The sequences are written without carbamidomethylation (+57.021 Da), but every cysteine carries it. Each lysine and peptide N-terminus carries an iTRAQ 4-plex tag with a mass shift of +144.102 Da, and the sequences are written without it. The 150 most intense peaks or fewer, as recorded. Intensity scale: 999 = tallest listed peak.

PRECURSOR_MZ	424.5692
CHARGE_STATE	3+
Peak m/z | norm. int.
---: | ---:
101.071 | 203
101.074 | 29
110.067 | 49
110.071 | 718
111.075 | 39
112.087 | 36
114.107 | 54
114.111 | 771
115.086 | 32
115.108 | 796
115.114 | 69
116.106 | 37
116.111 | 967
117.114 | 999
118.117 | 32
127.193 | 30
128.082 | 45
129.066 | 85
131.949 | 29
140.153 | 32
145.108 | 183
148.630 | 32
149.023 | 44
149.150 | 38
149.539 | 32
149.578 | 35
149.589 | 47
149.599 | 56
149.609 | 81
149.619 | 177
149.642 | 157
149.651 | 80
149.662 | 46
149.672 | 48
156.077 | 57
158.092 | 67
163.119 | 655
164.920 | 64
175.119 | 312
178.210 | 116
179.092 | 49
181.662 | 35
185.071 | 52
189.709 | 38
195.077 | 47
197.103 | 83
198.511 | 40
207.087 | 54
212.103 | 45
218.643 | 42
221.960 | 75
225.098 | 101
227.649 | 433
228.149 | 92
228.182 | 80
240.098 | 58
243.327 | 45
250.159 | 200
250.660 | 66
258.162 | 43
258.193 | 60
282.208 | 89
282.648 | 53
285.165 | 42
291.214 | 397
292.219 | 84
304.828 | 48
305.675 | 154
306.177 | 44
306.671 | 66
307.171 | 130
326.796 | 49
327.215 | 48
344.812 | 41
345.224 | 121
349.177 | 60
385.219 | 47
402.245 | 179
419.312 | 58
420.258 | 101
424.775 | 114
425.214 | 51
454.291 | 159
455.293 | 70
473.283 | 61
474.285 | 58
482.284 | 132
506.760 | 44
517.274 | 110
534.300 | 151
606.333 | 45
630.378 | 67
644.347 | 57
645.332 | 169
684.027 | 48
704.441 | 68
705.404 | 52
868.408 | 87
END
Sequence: ISHQQNEK
Match probability: 99%
Monoisotopic mass: 1270.6873 Da
Mass error: -1.2 ppm
Matched intensity: 55%
Observed mass: 1270.686 Da
Order taken from the database: none
What each peak is: tag reporter (117.114), tag reporter (116.111), tag reporter (115.108), tag reporter (114.111), imm(H) (110.071), y1 (291.214), imm(Q) (101.071), cleaved tag (145.108), y2-H2O (402.245), y4-NH3 (645.332), a3 (454.291), b4 2+ (305.675), y3 (534.300), b3 (482.284), b2 (345.224), y3-NH3 (517.274), y2 (420.258), y1 isotope (292.219), a3 isotope (455.293), tag reporter (115.114), b1 (258.193), y4-H2O (644.347), tag reporter (114.107), b2-H2O (327.215), b4 2+ isotope (306.177), imm(H) isotope (111.075), tag reporter (116.106), tag reporter isotope (118.117)

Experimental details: In terms of species, the sample is from Mus musculus. Conditions of this sample: material: sperm; itraq mix: Cmtm4 knockout and wild type. Proteolysis: trypsin. The measurements were made on Q Exactive.